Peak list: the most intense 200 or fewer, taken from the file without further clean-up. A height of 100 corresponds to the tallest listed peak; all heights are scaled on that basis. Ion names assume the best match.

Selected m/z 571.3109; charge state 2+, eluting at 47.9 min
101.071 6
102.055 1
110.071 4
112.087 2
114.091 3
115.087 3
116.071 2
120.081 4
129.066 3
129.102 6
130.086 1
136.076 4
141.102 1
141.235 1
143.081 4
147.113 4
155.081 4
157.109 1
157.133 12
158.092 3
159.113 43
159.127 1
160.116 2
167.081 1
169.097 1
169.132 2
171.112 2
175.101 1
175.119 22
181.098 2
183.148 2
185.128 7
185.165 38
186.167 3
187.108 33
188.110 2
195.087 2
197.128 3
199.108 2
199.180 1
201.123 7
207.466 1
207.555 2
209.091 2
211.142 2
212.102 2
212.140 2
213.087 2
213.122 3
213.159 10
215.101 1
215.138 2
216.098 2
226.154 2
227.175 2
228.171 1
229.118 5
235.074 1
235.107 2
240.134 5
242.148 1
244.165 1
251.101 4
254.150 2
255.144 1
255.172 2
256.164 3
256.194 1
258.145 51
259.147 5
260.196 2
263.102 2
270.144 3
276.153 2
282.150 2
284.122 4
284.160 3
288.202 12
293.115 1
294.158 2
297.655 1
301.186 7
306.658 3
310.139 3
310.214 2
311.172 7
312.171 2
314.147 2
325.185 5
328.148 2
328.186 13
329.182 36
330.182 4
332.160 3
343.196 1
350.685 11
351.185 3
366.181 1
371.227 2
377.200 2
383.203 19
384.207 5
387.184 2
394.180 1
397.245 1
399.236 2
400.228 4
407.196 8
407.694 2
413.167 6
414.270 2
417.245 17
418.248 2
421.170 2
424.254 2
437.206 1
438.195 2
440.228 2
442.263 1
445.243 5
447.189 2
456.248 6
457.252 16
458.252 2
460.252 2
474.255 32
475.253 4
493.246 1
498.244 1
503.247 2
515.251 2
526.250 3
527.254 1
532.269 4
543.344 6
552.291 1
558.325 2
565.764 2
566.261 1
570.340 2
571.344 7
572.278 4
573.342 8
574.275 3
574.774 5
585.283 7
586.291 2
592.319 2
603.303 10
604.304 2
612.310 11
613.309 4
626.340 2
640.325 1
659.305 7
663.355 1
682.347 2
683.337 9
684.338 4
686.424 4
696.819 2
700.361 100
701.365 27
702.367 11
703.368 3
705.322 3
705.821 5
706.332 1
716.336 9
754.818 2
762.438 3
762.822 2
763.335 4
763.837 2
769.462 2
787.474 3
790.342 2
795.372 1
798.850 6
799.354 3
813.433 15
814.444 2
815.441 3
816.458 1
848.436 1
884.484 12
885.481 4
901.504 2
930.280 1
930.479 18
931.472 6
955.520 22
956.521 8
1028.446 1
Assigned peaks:
mz,ion
175.12,y1+ +R
288.20,y2+ +L
417.25,y3+ +E
532.27,y4+ +D
603.30,y5+ +A
700.36,y6+ +P
350.69,y6++
884.48,y8+ +AI
955.52,y9+ +A
187.11,b2+ +SV
258.15,b3+ +A
329.18,b4+ +A
442.26,b5+ +I
157.11,y1-H2O+
158.09,y1-NH3+
399.24,y3-H2O+
682.35,y6-H2O+
683.34,y6-NH3+
169.10,b2-H2O+
240.13,b3-H2O+
311.17,b4-H2O+
424.25,b5-H2O+
159.11,a2+
301.19,a4+
414.27,a5+
115.09,internal AA-CO
143.08,internal AA
157.13,internal AI-CO
171.11,internal VA
183.15,internal IP-CO
185.13,internal AI
211.14,internal IP
242.15,internal VAA
256.16,internal AAI
284.12,internal PAD
413.17,internal PADE
526.25,internal PADEL
102.06,Imm-E
112.09,Imm-R-NH3
160.12,a2+ isotope
188.11,b2+ isotope
259.15,b3+ isotope
330.18,b4+ isotope
351.19,y6++ isotope
418.25,y3+ isotope
527.25,internal PADEL isotope
604.30,y5+ isotope
684.34,y6-NH3+ isotope
701.37,y6+ isotope
702.37,y6+ 2nd isotope
703.37,y6+ 3rd isotope
885.48,y8+ isotope
956.52,y9+ isotope
Peptide matches: {"SVAAIPADELR": "99%"}
Precursor mass error: -5.8 ppm | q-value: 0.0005 | Order not fixed by the main ion series: S1-V2

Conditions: Species sampled: Arabidopsis thaliana. Recorded for this sample: material: immunoprecipitated protein; extract: immunoprecipitation, tryptic digest. The peptides come from proteins digested with trypsin. Instrument = Q Exactive HF; fragmentation = HCD.